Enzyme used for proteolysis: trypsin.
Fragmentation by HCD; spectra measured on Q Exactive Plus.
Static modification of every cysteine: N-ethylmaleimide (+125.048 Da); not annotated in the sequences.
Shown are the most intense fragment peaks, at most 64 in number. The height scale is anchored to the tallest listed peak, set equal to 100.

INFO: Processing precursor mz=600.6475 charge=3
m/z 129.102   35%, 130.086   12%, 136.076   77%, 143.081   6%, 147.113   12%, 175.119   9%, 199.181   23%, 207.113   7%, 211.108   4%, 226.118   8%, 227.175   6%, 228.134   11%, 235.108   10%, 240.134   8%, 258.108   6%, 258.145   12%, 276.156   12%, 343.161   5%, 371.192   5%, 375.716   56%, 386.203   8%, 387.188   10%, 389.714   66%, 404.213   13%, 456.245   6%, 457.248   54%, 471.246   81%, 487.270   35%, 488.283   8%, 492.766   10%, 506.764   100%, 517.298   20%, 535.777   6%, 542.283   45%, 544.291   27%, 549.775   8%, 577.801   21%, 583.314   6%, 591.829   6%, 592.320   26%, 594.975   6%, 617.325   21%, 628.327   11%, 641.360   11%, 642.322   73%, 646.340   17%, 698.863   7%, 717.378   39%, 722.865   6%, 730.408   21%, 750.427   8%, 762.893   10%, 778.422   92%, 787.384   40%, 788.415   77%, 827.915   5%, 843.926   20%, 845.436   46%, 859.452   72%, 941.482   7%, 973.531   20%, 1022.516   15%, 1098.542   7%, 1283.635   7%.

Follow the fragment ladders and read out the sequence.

Neutral mass 1798.921 Da (precursor m/z 600.6475, 3+).

From a start of water plus a proton (19.018), the y ions read from the C-terminal end:
y1 147.113: +128.095 = K
y2 276.156: +129.043 = E
y3 404.213: +128.057 = Q
y4 517.298: +113.085 = L/I
y5 646.340: +129.042 = E
y6 717.378: +71.038 = A
y7 788.415: +71.037 = A
y8 859.452: +71.037 = A
y9 1022.516: +163.064 = Y
Difference between MH+ and the last y ion: 777.41 = a gap that this step does not resolve

b series, N-terminal end first, starting from the mass of a proton (1.007):
b2 227.175: +226.168 = possibly L/I + L/I
b(n) 641.360: +414.185 = a gap that this step does not resolve
b(n) 778.422: +137.062 = H
b(n) 941.482: +163.060 = Y
b(n) 1283.635: +342.153 = a gap that this step does not resolve

The steps fix <gap 226.168><gap 414.185>HYAAAELQEK, where a mass stands for residues that they leave open. Mass does not tell L from I, so L stands for either.

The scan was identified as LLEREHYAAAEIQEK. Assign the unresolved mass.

The gap of 226.168 is LL, calculated 226.168.
The gap of 414.185 is ERE, calculated 414.186.
The peptide's calculated mass is 1798.921 Da.

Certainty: 0.99
Matched peaks: 129.102 y1-H2O | 130.086 y1-NH3 | 136.076 imm. Y | 143.081 internal-AA | 147.113 y1 | 199.181 a2 | 207.113 internal-YA-CO | 227.175 b2 | 235.108 internal-YA | 258.108 internal-QE | 258.145 y2-H2O | 276.156 y2 | 343.161 internal-AAAE | 371.192 internal-EIQ | 386.203 y3-H2O | 387.188 y3-NH3 | 389.714 b6++ | 404.213 y3 | 471.246 b7++ | 506.764 b8++ | 517.298 y4 | 542.283 b9++ | 577.801 b10++ | 594.975 precursor-NH3+++ | 628.327 y5-H2O | 641.360 b5 | 642.322 b11++ | 646.340 y5 | 698.863 b12++ | 717.378 y6 | 722.865 y12++ | 750.427 a6 | 762.893 b13++ | 778.422 b6 | 787.384 y13++ | 788.415 y7 | 843.926 y14++ | 859.452 y8 | 941.482 b7 | 1022.516 y9 | 1283.635 b11
Likely also present: LNKDIEALER, 2+, precursor 600.83. Ions: 175.119 y1 | 228.134 b2 | 488.283 y4 | 617.325 y5 | 730.408 y6 | 845.436 y7 | 973.531 y8